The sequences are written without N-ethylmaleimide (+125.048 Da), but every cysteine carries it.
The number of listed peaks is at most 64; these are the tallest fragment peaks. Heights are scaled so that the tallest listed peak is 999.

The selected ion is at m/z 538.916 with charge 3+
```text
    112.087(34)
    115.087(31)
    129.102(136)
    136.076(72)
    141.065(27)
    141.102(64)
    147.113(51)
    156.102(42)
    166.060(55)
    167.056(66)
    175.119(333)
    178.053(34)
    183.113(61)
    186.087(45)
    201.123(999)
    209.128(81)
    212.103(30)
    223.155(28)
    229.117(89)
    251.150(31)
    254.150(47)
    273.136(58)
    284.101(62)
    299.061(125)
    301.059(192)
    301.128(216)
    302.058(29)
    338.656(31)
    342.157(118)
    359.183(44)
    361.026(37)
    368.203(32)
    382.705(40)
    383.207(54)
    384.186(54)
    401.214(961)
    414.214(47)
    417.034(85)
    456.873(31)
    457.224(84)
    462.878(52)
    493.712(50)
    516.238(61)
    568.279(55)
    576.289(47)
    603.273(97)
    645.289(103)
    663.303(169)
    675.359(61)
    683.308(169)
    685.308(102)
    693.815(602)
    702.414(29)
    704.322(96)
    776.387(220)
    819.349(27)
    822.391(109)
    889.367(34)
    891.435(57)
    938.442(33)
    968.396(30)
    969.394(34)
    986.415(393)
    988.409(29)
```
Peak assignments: 112.087 [Imm-R-NH3]; 175.119 [y1]; 201.123 [a2]; 212.103 [internal PN]; 229.117 [b2]; 368.203 [internal PNR]; 383.207 [y3-H2O]; 384.186 [y3-NH3]; 401.214 [y3]; 462.878 [y12+++]; 516.238 [y4]; 603.273 [y5]; 645.289 [y11++]; 683.308 [internal PNRAED]; 685.308 [y12-NH3++]; 693.815 [y12++]; 704.322 [y6]; 819.349 [y7]
Candidates, best first:
1. DLPNRAEDTSDPER: 0.99
Modified residues: none; Formula: C64H103N21O28; Intensity explained: 53%; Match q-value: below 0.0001; Protein's organism: Rattus norvegicus; Measured neutral mass: 1613.726 Da; Order taken from the database: D1-L2, N4-E7, P12-E13

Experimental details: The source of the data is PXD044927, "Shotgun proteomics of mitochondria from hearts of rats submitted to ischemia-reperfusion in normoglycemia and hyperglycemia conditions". Sample source (organism): Rattus norvegicus. Sample details: material: cardiac mitochondria; treatment: ex vivo ischemia-reperfusion; medium: hyperglycemic Krebs-Henseleit buffer. Protease: trypsin. Instrument = Q Exactive HF.